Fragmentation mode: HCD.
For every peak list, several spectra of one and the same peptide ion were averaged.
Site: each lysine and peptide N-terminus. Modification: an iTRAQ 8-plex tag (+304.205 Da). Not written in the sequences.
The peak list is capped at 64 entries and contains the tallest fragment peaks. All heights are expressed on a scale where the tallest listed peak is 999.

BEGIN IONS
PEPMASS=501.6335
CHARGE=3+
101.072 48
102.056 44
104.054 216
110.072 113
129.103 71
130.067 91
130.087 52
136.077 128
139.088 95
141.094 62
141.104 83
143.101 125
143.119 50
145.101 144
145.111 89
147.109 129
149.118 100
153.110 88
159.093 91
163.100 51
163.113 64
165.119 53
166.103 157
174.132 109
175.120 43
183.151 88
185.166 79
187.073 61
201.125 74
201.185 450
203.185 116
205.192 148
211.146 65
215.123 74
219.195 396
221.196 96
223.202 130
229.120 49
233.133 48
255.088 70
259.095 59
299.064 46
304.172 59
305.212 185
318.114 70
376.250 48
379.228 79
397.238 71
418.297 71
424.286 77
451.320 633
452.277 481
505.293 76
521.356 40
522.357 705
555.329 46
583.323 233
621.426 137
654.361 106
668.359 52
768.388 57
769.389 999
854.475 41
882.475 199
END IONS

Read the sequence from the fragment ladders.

With m/z 501.6335 and charge 3+, the precursor has a neutral mass of 1501.879 Da.

The y series goes from the C-terminus, and its starting value is water plus a proton (19.018):
y1 451.320: +432.302 = K(+304.21)
y2 522.357: +71.037 = A
y3 621.426: +99.069 = V
From the last y ion to the intact peptide (MH+): 881.46 = a gap, left open

b ladder as read from the N-terminus, with a proton (1.007) as the base:
b2 583.323: +582.316 = a gap that could be F + M, after taking off the terminal +304.21
b3 654.361: +71.038 = A
b4 769.389: +115.028 = D
b5 882.475: +113.086 = L/I
The gap from the last b ion to the whole peptide (MH+, less water) is 602.40, which corresponds to a gap, left open

Partial sequence: [gap 582.316]ADLVAK. Leu and Ile weigh the same, so both are written L.

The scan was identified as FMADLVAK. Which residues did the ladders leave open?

The gap of 582.316 is [iTRAQ8plex]-FM, calculated 582.314.
Its calculated mass is 1501.879 Da, and the precursor gives 1501.879.

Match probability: 0.99
Assignments: 451.320 y1, 522.357 y2, 621.426 y3, 583.323 b2, 654.361 b3, 769.389 b4, 882.475 b5, 424.286 a1, 555.329 a2, 854.475 a5, 187.073 internal AD, 201.125 internal DL-CO, 229.120 internal DL, 318.114 internal MAD, 104.054 Imm-M, 305.212 cleaved tag